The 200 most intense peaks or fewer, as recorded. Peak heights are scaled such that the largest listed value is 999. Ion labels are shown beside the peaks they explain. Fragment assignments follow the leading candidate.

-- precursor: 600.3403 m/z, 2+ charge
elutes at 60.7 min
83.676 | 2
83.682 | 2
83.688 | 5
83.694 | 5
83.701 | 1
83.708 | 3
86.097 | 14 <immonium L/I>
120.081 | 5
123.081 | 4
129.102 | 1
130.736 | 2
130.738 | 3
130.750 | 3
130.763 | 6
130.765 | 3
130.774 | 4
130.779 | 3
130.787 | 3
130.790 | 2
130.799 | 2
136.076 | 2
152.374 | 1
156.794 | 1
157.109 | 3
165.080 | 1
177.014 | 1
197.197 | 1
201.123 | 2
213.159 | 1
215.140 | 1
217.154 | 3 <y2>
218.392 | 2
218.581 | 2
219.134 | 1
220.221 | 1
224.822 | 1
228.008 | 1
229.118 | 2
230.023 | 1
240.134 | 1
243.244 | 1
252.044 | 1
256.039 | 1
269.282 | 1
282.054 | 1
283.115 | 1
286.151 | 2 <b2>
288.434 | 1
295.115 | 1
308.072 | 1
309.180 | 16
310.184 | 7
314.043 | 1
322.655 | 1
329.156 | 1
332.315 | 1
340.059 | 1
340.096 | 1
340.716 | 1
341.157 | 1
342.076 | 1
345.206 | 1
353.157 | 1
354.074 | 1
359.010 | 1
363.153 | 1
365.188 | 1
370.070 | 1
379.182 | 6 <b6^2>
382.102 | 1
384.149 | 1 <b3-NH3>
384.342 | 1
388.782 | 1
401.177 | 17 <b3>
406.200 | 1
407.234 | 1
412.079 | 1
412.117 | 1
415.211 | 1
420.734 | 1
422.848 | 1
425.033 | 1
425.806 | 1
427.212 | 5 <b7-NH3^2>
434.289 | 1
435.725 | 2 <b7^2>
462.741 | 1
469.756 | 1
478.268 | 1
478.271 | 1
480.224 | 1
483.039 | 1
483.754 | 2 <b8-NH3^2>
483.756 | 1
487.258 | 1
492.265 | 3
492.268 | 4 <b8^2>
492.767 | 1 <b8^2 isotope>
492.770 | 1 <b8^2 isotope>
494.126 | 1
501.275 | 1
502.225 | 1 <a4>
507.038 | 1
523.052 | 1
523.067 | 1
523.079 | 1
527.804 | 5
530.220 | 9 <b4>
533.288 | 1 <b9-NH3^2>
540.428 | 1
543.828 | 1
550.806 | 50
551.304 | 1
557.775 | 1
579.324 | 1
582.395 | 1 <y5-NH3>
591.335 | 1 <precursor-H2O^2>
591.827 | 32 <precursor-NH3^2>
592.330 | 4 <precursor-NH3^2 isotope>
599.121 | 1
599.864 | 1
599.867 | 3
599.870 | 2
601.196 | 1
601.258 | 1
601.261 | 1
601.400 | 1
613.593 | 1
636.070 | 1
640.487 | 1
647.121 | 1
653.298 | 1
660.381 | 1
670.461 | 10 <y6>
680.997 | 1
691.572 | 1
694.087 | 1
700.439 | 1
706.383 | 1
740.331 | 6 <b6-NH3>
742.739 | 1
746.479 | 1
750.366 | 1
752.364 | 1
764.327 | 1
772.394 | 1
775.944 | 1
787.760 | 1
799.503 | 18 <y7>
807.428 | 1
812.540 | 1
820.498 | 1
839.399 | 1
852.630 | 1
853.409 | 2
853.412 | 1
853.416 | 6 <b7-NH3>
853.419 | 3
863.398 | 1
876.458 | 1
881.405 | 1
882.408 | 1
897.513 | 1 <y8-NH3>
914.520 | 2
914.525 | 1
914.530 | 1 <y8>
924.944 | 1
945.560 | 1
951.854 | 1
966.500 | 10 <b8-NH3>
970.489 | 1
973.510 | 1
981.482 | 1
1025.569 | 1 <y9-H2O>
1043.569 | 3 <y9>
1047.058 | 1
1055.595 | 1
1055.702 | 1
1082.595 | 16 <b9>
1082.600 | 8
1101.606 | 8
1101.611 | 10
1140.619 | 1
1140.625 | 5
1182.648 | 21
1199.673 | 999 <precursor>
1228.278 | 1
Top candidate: REDEARLLVV, probability 90%
PTMs: none
Formula: C51H90N16O17
Calculated monoisotopic mass: 1198.6670 Da
Explained intensity: 81%
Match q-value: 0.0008
Protein: Na(+)/H(+) exchange regulatory cofactor NHE-RF2 (NHERF2, Q15599)
Protein's organism: Homo sapiens
Measured neutral mass: 1198.666 Da
Stretches of unproven order: A5-R6

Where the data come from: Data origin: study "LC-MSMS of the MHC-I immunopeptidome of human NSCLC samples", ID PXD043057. Sampled organism(s): Homo sapiens. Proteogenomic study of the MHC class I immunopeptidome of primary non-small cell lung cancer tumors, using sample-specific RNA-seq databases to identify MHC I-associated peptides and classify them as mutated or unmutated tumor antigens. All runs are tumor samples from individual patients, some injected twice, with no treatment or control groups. The sample: material: lung tumor tissue; clinical group: non-small cell lung carcinoma; extract: MHC class I immunoprecipitation (W6/32), eluted peptides. The analysis was done without digesting the sample with a protease. The spectra were recorded on orbitrap.